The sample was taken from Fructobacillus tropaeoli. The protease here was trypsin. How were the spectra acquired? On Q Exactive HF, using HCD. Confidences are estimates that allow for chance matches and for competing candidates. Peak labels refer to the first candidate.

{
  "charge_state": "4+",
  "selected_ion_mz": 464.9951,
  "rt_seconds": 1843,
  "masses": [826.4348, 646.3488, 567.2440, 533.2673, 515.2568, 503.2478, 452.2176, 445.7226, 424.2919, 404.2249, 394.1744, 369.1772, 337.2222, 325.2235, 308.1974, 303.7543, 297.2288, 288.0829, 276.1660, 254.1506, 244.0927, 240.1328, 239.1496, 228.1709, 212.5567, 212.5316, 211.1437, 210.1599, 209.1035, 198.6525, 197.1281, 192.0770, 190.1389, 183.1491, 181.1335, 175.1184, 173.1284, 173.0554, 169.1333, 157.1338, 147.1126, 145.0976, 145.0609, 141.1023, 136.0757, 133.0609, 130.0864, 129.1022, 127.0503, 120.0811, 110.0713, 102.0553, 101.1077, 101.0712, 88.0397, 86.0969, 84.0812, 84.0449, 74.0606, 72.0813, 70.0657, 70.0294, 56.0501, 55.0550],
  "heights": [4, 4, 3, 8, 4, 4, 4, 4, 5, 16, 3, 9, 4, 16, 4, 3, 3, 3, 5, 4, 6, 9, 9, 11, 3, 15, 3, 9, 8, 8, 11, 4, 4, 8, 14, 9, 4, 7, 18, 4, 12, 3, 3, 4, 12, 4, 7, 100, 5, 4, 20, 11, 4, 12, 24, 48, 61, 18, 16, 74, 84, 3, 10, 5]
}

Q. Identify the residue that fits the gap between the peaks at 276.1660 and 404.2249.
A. With a residue mass of 128.0586, glutamine (Q) matches the gap of 128.0589.

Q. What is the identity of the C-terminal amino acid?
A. Arginine (R)

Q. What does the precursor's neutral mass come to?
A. 1855.951 Da, where the mass equals 4 times (m/z − 1.00728).

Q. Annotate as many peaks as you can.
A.
175.1184  y1 +R
276.1660  y2 +T
404.2249  y3 +Q
533.2673  y4 +E
646.3488  y5 +I
445.7226  y7^2 +PM[Oxidation]
228.1709  b2 +KV
325.2235  b3 +P
424.2919  b4 +V
515.2568  y4-H2O
210.1599  b2-H2O
211.1437  b2-NH3
308.1974  b3-NH3
101.1077  a1
297.2288  a3
254.1506  int. PVG
288.0829  int. GDD
369.1772  int. PVGD
70.0657  Imm-P
72.0813  Imm-V
74.0606  Imm-T
84.0449  Imm-E-H2O
84.0812  Imm-K-NH3
86.0969  Imm-L/I
88.0397  Imm-D
101.0712  Imm-Q
102.0553  Imm-E

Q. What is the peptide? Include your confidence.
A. KVPVGDDQKPM[Oxidation]IEQTR (confidence 99%)

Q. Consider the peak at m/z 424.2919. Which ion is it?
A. m/z 424.2919: b4, the first 4 residues (KVPV), charge 1+.

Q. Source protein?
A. Tryptophan--tRNA ligase (R53137_KAKDMLNK_00957, A0ABM9MVX5), residues 148 to 163; the same sequence is also encoded elsewhere (other genes: 1).